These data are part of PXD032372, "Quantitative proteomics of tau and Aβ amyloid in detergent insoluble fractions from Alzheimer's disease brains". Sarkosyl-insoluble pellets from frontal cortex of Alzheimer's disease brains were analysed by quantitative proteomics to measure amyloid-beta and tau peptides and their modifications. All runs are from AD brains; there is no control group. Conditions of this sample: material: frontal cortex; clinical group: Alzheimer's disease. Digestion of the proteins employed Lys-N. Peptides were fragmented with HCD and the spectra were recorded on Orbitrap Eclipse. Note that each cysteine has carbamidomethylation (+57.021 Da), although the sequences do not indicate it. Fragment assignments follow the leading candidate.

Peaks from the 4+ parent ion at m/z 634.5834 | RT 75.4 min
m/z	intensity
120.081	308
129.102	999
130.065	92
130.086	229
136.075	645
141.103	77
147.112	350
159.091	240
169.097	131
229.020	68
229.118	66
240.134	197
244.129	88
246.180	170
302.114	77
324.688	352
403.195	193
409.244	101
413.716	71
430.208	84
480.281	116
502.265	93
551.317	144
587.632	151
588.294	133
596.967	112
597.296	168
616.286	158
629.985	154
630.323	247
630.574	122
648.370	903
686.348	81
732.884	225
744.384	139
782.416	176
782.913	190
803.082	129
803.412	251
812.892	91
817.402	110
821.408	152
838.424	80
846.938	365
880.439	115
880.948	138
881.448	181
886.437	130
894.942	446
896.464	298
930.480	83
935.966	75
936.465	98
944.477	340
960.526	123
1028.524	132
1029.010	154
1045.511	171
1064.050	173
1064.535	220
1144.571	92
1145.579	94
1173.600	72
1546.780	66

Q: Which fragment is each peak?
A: 147.112 [y_1 +K] | 246.180 [y_2 +V] | 409.244 [y_3 +Y] | 480.281 [y_4 +A] | 551.317 [y_5 +A] | 648.370 [y_6 +P] | 324.688 [y_6^2+] | 732.884 [y_13^2+] | 782.416 [y_14^2+ +V] | 846.938 [y_15^2+ +E] | 896.464 [y_16^2+ +V] | 960.526 [y_17^2+ +K] | 803.082 [y_20^3+ +DWW] | 244.129 [b_2 +KD] | 430.208 [b_3 +W] | 616.286 [b_4 +W] | 744.384 [b_5 +K] | 821.408 [b_13^2+] | 894.942 [b_14^2+ +F] | 596.967 [b_14^3+] | 944.477 [b_15^2+ +V] | 629.985 [b_15^3+] | 1028.524 [b_17^2+ +PA] | 1064.050 [b_18^2+ +A] | 1145.579 [b_19^2+ +Y] | 129.102 [y_1-18] | 130.086 [y_1-17] | 1546.780 [y_14-17] | 838.424 [y_15-17^2+] | 413.716 [b_6-17^2+] | 812.892 [b_13-17^2+] | 886.437 [b_14-17^2+] | 935.966 [b_15-17^2+] | 588.294 [a_4] | 630.323 [parent-17^4+] | 141.103 [internal PA-28] | 169.097 [internal PA] | 229.118 [internal VE] | 240.134 [internal PAA] | 302.114 [internal DW] | 403.195 [internal PAAY] | 502.265 [internal PAAYV] | 120.081 [immonium F] | 136.075 [immonium Y] | 159.091 [immonium W] | 597.296 [b_14^3+ 13C] | 630.574 [parent-17^4+ 13C] | 782.913 [y_14^2+ 13C] | 803.412 [y_20^3+ 13C] | 936.465 [b_15-17^2+ 13C]

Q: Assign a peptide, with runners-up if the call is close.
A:
1) KDWWKVEVNDRQGFVPAAYVK 0.99

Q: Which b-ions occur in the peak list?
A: b2, b3, b4, b5, b13, b14, b15, b17, b18 and b19.

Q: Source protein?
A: Spectrin alpha chain, non-erythrocytic 1 (SPTAN1, Q13813), residues 1002 to 1022.